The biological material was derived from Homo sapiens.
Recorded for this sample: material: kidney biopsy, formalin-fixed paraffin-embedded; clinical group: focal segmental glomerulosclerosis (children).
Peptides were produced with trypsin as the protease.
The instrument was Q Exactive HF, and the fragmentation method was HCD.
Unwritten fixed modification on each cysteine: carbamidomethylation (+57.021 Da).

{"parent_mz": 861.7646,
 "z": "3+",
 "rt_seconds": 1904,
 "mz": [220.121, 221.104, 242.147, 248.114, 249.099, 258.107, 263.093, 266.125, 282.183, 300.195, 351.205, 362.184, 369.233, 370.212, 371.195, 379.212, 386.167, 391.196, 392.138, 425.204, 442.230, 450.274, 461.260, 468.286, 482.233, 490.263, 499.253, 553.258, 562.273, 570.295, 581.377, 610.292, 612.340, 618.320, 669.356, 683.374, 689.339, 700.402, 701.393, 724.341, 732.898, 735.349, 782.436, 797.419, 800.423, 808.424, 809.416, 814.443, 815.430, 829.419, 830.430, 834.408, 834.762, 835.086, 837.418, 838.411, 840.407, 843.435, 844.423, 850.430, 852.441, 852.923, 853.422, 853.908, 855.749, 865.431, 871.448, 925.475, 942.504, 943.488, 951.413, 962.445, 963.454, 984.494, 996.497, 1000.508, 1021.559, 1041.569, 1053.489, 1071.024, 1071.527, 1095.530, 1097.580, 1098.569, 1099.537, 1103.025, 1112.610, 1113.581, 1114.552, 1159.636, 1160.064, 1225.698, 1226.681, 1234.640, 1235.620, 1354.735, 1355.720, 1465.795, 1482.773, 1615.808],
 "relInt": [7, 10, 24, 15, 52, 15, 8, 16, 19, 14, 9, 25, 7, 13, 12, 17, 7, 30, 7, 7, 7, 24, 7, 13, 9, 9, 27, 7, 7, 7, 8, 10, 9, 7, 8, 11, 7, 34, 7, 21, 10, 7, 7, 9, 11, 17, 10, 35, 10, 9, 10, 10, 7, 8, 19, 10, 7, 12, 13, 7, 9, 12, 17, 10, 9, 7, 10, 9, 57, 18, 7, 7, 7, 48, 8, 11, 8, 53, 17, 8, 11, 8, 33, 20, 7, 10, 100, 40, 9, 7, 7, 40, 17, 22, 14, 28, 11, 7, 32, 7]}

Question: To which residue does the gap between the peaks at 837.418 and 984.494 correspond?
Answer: It works out to 147.076, which fits phenylalanine (F) (residue mass 147.068).

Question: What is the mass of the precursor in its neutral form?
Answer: The m/z less the proton mass (1.00728), all multiplied by 3, is 2582.272 Da.

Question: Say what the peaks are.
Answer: y5 610.292; y6 +N 724.341; y7 +I 837.418; y8 +F 984.494; y9 +L 1097.580; y10 +H 1234.640; y14 1615.808; y14^2 808.424; y15^2 +N 865.431; y18^2 +NDM[Oxidation] 1053.489; y19^2 +V 1103.025; b2 +QH 266.125; b3 +I 379.212; b2-H2O 248.114; b2-NH3 249.099; b3-NH3 362.184; b6-H2O 689.339; b8-NH3 951.413; b19-H2O^2 1095.530; precursor-H2O^3 855.749; int. IVND 442.230

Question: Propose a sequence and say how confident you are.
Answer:
* QHIVNDM[Oxidation]NPGNLHLFINAYNSR (0.99)